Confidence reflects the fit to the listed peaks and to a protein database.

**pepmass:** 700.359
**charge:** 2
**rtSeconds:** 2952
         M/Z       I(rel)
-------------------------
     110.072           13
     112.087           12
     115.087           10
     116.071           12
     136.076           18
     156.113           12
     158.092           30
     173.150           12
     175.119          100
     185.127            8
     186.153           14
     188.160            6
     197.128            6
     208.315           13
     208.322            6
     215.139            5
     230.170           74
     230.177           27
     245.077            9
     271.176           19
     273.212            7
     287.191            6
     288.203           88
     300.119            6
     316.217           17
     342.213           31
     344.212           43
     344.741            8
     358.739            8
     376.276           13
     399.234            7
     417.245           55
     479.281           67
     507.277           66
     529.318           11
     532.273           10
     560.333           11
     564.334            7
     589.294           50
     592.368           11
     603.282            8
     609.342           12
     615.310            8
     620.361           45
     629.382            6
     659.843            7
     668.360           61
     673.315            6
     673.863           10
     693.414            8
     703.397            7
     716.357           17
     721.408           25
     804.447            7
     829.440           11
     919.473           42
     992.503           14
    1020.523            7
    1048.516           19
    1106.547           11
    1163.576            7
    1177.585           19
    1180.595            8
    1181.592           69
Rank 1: [TMT6plex]-NYITM[Oxidation]DELR [99%]
Mods: a TMT 6/10/11-plex tag on the N-terminus and oxidation on M5 | Matched intensity: 66% | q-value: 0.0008 | Protein: Alpha-actinin-1 (ACTN1, P12814) | Protein positions: 841-849 | Protein's organism: Homo sapiens | Residues the ladder does not order: none
What each peak is: 175.119 y1; 288.203 y2; 417.245 y3; 532.273 y4; 344.212 b1; 507.277 b2; 620.361 b3; 721.408 b4; 158.092 y1-NH3; 271.176 y2-NH3; 399.234 y3-H2O; 615.310 y5-CH4SO; 716.357 y6-CH4SO; 829.440 y7-CH4SO; 992.503 y8-CH4SO; 703.397 b4-H2O; 804.447 b5-CH4SO; 919.473 b6-CH4SO; 1048.516 b7-CH4SO; 316.217 a1; 479.281 a2; 592.368 a3; 693.414 a4; 668.360 parent-CH4SO++; 197.128 int(IT-H2O); 215.139 int(IT); 245.077 int(DE); 112.087 immonium R-NH3; 136.076 immonium Y; 230.170 tag ion

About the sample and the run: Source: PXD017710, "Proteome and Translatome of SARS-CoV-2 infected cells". Material from Homo sapiens was analysed. Conditions of this sample: run type: fraction series; material: cells; fraction: 2. The digesting enzyme was trypsin. Fragmentation by HCD; spectra measured on Q Exactive HF.